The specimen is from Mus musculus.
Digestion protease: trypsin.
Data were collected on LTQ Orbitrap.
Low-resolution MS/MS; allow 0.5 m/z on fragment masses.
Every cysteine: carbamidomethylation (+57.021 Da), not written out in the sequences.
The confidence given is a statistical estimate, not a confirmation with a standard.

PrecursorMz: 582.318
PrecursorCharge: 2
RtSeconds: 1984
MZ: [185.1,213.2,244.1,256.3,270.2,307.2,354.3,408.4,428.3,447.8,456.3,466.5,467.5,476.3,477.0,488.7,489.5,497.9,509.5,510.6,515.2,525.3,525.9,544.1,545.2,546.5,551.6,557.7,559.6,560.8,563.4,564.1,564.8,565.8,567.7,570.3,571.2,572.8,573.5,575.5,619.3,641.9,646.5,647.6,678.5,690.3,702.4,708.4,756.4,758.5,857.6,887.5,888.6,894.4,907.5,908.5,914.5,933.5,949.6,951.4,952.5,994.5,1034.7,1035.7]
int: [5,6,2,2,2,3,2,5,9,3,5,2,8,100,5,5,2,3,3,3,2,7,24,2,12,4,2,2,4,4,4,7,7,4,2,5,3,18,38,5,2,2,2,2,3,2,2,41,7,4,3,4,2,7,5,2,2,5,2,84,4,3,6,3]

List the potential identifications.
IVGWYHTGPK(+6)
Posterior probability: 0.99

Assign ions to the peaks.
[(185.1, "a2+"), (213.2, "b2+"), (270.2, "b3+"), (307.2, "y3+"), (408.4, "y4+"), (428.3, "a4+"), (447.8, "y7++"), (456.3, "b4+"), (476.3, "y8++"), (525.9, "y9++"), (545.2, "y5+"), (573.5, "prec-H2O++"), (619.3, "b5+"), (708.4, "y6+"), (756.4, "b6+"), (894.4, "y7+"), (914.5, "b8+"), (933.5, "y8-H2O+"), (951.4, "y8+"), (952.5, "y8+ isotope")]